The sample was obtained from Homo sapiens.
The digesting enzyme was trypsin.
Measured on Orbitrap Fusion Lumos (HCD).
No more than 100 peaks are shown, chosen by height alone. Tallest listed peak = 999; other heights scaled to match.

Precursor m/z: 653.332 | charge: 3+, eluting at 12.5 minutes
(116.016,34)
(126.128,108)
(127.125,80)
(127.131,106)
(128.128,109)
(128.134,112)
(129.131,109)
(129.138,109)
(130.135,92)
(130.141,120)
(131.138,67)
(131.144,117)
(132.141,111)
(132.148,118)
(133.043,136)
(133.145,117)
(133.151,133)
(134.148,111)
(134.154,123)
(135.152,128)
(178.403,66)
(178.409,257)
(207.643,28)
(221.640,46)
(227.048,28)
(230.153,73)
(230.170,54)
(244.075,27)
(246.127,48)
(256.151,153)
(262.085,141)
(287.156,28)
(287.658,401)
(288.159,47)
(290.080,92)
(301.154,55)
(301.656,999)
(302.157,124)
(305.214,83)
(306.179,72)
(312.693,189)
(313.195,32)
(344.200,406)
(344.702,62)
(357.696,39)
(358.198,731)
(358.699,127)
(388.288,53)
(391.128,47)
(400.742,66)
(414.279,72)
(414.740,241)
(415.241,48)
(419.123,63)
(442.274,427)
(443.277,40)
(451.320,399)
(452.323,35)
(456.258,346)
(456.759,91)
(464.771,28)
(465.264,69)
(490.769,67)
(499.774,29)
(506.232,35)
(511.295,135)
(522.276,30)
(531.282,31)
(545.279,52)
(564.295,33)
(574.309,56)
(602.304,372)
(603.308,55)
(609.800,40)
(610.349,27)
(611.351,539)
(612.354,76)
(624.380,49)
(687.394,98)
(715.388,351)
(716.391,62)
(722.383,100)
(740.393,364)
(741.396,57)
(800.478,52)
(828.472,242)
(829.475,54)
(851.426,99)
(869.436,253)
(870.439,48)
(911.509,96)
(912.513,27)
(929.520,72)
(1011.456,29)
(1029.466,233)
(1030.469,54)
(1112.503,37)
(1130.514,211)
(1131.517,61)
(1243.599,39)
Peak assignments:
b2²⁺ 301.656
b3²⁺ 358.198
y2 611.351
b1 442.274
y1 451.320
b2 602.304
y3 740.393
b3 715.388
b5-H2O²⁺ 456.258
y4 869.436
b4 828.472
b4²⁺ 414.740
y5 1029.466
y6 1130.514
TC(cam) internal 262.085
imm(C(cam)) 133.043
reporter 133.151
reporter 135.152
b3²⁺ M+1 358.699
b2²⁺ M+1 302.157
reporter 134.154
reporter 130.141
reporter 132.148
reporter 133.145
reporter 131.144
reporter 128.134
reporter 134.148
reporter 132.141
reporter 129.138
reporter 128.128
reporter 129.131
reporter 126.128
reporter 127.131
y3-H2O 722.383
y4-H2O 851.426
a3 687.394
b5-H2O 911.509
reporter 130.135
C(cam)E internal 290.080
b5-H2O²⁺ M+1 456.759
tag ion 305.214
reporter 127.125
y2 M+1 612.354
y2²⁺ 306.179
a1 414.279
b5 929.520
b5²⁺ 465.264
reporter 131.138
C(cam)EE internal 419.123
b3 M+1 716.391
y6 M+1 1131.517
y3 M+1 741.396
a2 574.309
b2 M+1 603.308
b4 M+1 829.475
y5 M+1 1030.469
a4 800.478
b6²⁺ 545.279
b4²⁺ M+1 415.241
y4 M+1 870.439
TC(cam)E internal 391.128
b1²⁺ 221.640
b7²⁺ 609.800
b1 M+1 443.277
y7 1243.599
y6-H2O 1112.503
y1 M+1 452.323
y5-H2O²⁺ 506.232
y5-H2O 1011.456
b5-H2O M+1 912.513
TC(cam)-H2O internal 244.075
Sequence: (tmtpro)-HC(cam)LLTC(cam)EEC(cam)K(tmtpro)
Match probability: 0.99
PTMs: a TMTpro tag on the N-terminus, carbamidomethylation on C2, carbamidomethylation on C6, carbamidomethylation on C9 and a TMTpro tag on K10
Chemical formula: C69[13C]14H138N18[15N]4O25S3
Theoretical neutral mass: 1956.9717 Da
Share of listed intensity explained: 80%